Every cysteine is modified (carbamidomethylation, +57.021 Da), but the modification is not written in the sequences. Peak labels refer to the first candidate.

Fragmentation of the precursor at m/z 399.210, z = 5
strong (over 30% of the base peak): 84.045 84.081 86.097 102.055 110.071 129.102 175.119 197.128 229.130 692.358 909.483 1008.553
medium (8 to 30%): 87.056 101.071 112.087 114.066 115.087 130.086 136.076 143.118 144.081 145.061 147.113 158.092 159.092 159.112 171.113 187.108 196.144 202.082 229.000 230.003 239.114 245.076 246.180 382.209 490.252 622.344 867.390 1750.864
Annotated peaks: 175.119 y1 +R; 622.344 y5; 909.483 y7 +MR; 1008.553 y8 +V; 1750.864 y14; 158.092 y1-NH3; 867.390 b7-H2O; 101.071 a1; 84.045 Imm-E-H2O; 86.097 Imm-L/I; 87.056 Imm-N; 102.055 Imm-E; 110.071 Imm-H; 112.087 Imm-R-NH3
ID: QLEDRENVVMRPNHVR, high
Formula: C82H138N30O26S
Theoretical neutral mass: 1991.0119 Da
Intensity explained: 46%
Bond coverage: 5 of 15
Measured neutral mass: 1991.014 Da
Order taken from the database: Q1-L2, E3-V8, M10-R11, P12-V15

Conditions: The sample was taken from Homo sapiens. The sample was digested using trypsin. Instrument of acquisition: Q Exactive. Multiply charged fragments may be listed at their singly charged m/z, since the data were charge-deconvoluted.